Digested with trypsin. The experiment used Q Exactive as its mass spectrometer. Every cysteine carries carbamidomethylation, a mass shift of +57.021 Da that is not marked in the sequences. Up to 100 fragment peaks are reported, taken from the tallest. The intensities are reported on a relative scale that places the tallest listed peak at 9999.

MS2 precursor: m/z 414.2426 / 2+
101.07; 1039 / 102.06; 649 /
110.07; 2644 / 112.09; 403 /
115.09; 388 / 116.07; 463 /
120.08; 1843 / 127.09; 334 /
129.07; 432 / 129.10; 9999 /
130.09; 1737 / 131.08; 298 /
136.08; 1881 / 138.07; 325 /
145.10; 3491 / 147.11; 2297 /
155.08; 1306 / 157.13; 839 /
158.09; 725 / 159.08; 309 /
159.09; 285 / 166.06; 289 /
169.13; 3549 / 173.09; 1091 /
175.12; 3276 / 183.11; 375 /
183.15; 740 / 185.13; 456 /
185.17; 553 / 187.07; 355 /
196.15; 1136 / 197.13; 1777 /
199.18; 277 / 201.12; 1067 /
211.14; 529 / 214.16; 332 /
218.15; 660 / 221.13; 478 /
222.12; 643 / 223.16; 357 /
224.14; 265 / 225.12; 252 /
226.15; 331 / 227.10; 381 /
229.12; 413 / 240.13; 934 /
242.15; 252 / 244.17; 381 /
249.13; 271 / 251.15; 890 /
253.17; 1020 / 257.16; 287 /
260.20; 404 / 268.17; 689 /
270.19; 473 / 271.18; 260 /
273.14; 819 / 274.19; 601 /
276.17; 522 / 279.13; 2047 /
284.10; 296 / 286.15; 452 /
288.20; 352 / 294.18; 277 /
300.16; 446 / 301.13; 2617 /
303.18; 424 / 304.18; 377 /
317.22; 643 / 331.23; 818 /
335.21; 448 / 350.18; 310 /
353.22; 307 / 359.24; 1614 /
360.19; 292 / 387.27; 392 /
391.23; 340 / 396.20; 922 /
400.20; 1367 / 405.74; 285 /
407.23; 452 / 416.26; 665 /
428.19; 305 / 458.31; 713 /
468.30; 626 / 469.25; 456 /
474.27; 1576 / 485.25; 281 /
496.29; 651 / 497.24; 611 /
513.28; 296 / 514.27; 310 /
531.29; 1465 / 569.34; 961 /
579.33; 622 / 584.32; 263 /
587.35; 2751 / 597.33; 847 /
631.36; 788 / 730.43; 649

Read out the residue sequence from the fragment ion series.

The 2+ precursor at m/z 414.2426 corresponds to a neutral mass of 826.471 Da.

Reading the y ions from the C-terminus, with water plus a proton (19.018) as the start:
y1 147.11: +128.09 = K
y2 218.15: +71.04 = A
y3 331.23: +113.08 = L/I
y4 468.30: +137.07 = H
y5 631.36: +163.06 = Y
y6 730.43: +99.07 = V
The whole peptide (MH+) lies 97.05 above the last y ion, matching P

b-ion series, N-terminus onward, starting at 1.007 (a proton):
b2 197.13: +196.12 = a gap that could be P + V
b3 360.19: +163.06 = Y
b4 497.24: +137.05 = H
MH+ - H2O - last b ion: 312.23 = an unassigned stretch

Matched peptide: PVYHLAK. Calculated mass: 826.470 Da. Note that the steps do not separate L from I.

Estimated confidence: firm, 99%
Annotated peaks:
* 129.10 = y1-H2O
* 169.13 = a2
* 110.07 = imm(H)
* 147.11 = y1
* 136.08 = imm(Y)
* 197.13 = b2
* 130.09 = y1-NH3
* 400.20 = VYH internal
* 201.12 = y2-NH3
* 331.23 = y3
* 631.36 = y5
* 218.15 = y2
* 730.43 = y6
* 468.30 = y4
* 497.24 = b4
* 360.19 = b3
* 485.25 = YHLA internal
* 249.13 = b4^2